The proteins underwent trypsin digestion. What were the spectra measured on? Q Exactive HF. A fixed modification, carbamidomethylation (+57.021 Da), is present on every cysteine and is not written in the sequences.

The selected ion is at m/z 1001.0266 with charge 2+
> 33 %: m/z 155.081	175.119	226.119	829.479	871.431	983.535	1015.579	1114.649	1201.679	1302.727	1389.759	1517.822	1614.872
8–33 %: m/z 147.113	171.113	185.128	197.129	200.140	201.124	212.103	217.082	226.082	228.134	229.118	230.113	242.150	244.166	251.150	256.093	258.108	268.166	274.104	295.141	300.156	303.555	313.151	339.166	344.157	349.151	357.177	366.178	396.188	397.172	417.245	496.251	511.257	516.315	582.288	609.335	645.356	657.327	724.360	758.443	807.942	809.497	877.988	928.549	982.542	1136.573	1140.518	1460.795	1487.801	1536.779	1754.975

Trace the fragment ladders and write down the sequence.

Converting the precursor at m/z 1001.0266 (2+) to neutral mass gives 2000.039 Da.

Here is the y series, read from the C-terminus and starting from water plus a proton (19.018):
y1 175.119: +156.101 = R
y3 417.245: +242.126 = maybe E + L/I, or K + N; order not shown
y4 516.315: +99.070 = V
y5 645.356: +129.041 = E
y6 758.443: +113.087 = L/I
y7 829.479: +71.036 = A
y8 928.549: +99.070 = V
y9 1015.579: +87.030 = S
y10 1114.649: +99.070 = V
y11 1201.679: +87.030 = S
y12 1302.727: +101.048 = T
y13 1389.759: +87.032 = S
y14 1460.795: +71.036 = A
y15 1517.822: +57.027 = G
y16 1614.872: +97.050 = P
Delta (MH+ - last y): 386.17 = an unread stretch

The b series is read from the N-terminus and starts from a proton (1.007):
b2 171.113: +170.106 = maybe A + V, or G + L/I; order not shown
b3 300.156: +129.043 = E

Joining the ladders at b 300.156 and y 1614.872: 87.03 = S

These steps get as far as [gap 170.106]ESPGASTSVSVALEV[gap 242.126]R, leaving the gaps open. I and L are not distinguished.

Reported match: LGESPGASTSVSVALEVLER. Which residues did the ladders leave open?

The gap of 170.106 is LG, calculated 170.106.
The gap of 242.126 is LE, calculated 242.127.
The peptide's calculated mass is 2000.043 Da.

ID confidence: firm, 99%
Fragment matches: int(PG) 155.081 | b2 171.113 | y1 175.119 | int(AL) 185.128 | int(EV-CO) 201.124 | int(ES) 217.082 | int(PGA) 226.119 | int(EV) 229.118 | int(GES-H2O) 256.093 | int(GES) 274.104 | b3 300.156 | int(SPGA) 313.151 | y3 417.245 | y4 516.315 | y5 645.356 | y6 758.443 | y16^2 807.942 | y7 829.479 | y8 928.549 | y9 1015.579 | y10 1114.649 | y11 1201.679 | y12 1302.727 | y13 1389.759 | y14 1460.795 | y15 1517.822 | y16 1614.872